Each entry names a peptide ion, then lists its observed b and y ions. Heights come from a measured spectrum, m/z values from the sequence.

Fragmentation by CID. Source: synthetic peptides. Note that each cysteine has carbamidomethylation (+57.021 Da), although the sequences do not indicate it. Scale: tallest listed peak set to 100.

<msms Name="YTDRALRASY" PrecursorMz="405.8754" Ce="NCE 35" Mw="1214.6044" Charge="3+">
<mz>182.081 265.118 269.113 418.741 438.738 474.257 476.254 496.251 517.773 526.778</mz>
<y>5 7 1 5 1 2 73 4 19 100</y>
<label>"y1" "b2" "y2" "y7++" "b7++" "b8++" "y8++" "y4" "b9++" "y9++"</label>
</msms>

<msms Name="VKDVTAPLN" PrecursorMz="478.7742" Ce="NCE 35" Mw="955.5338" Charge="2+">
<mz>228.171 246.145 343.198 356.205 412.747 414.235 442.266 515.282 543.314 614.351 711.404 729.378 824.488 857.473</mz>
<y>6 3 100 2 4 45 25 20 39 86 2 11 41 1</y>
<label>"b2" "y2" "y3" "b7++" "b8++" "y4" "b4" "y5" "b5" "y6" "b7" "y7" "b8" "y8"</label>
</msms>

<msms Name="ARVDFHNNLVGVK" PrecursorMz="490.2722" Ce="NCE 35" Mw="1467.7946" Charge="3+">
<mz>147.113 228.146 303.203 327.214 363.688 372.224 402.271 420.709 440.754 442.241 477.731 514.288 515.355 534.273 571.801 583.807 589.309 612.318 621.336 629.398 661.852 726.368 743.441</mz>
<y>3 2 6 2 12 1 6 15 18 100 25 72 60 18 1 9 14 22 4 11 13 7 34</y>
<label>"y1" "b2" "y3" "b3" "b6++" "y7++" "y4" "b7++" "y8++" "b4" "b8++" "y9++" "y5" "b9++" "y10++" "b10++" "b5" "b11++" "y11++" "y6" "b12++" "b6" "y7"</label>
</msms>

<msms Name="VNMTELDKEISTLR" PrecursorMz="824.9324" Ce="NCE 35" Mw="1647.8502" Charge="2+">
<mz>288.203 345.159 389.251 423.756 446.207 476.283 481.269 530.753 537.811 575.249 587.295 589.367 602.333 652.856 681.334 688.333 718.409 737.877 775.398 803.360 846.504 931.455 961.531 1060.498 1074.615 1173.582 1203.658 1260.614 1304.706 1361.662 1435.746 1474.746</mz>
<y>4 3 6 1 3 29 2 1 1 6 4 37 8 19 2 6 100 2 41 39 59 4 50 18 48 13 26 3 20 2 7 3</y>
<label>"y2" "b3" "y3" "y7++" "b4" "y4" "y8++" "b9++" "y9++" "b5" "b10++" "y5" "y10++" "y11++" "b12++" "b6" "y6" "b13++" "y13++" "b7" "y7" "b8" "y8" "b9" "y9" "b10" "y10" "b11" "y11" "b12" "y12" "b13"</label>
</msms>

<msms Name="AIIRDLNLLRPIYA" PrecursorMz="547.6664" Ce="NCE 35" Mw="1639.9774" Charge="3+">
<mz>253.118 366.724 398.737 423.266 455.279 463.255 480.287 511.821 589.872 619.356 672.393 682.425 694.940 728.935 732.440 776.472 796.468 845.524 909.552</mz>
<y>9 1 2 2 7 7 2 7 12 9 1 1 48 10 13 100 6 2 3</y>
<label>"y2" "y6++" "b7++" "y7++" "b8++" "y4" "y8++" "b9++" "b10++" "y5" "y11++" "b6" "b12++" "y12++" "y6" "b13++" "b7" "y7" "b8"</label>
</msms>

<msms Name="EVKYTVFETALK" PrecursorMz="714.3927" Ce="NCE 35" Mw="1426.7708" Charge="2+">
<mz>432.282 520.277 561.324 600.337 649.871 708.393 807.461 908.509 1071.572</mz>
<y>18 27 9 100 73 18 27 82 73</y>
<label>"y4" "b4" "y5" "y10++" "y11++" "y6" "y7" "y8" "y9"</label>
</msms>

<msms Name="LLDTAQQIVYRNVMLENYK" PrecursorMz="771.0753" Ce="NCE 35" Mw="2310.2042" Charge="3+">
<mz>227.175 310.176 342.202 424.219 443.250 505.752 514.287 553.262 583.803 642.346 651.364 665.335 666.346 708.386 714.869 757.920 797.386 823.440 835.440 879.982 883.488 896.455 899.469 934.988 944.503 982.557 985.512 1010.498 1043.025 1083.057 1099.567</mz>
<y>3 1 2 2 2 1 2 3 6 3 6 15 4 5 12 17 16 4 10 1 4 3 18 15 1 4 19 2 100 2 8</y>
<label>"b2" "y2" "b3" "y3" "b4" "y8++" "b5" "y4" "y9++" "b6" "b11++" "y10++" "y5" "b12++" "y11++" "b13++" "y6" "b14++" "y13++" "b15++" "b8" "y7" "y14++" "y15++" "b16++" "b9" "y16++" "y8" "y17++" "b18++" "y18++"</label>
</msms>

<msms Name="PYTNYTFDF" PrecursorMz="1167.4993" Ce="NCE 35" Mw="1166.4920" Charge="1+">
<mz>362.171 476.214 529.229 639.277 692.293 740.325 806.336 887.393 907.383 1002.420 1070.447</mz>
<y>6 12 2 39 4 15 4 21 6 100 2</y>
<label>"b3" "b4" "y4" "b5" "y5" "b6" "y6" "b7" "y7" "b8" "y8"</label>
</msms>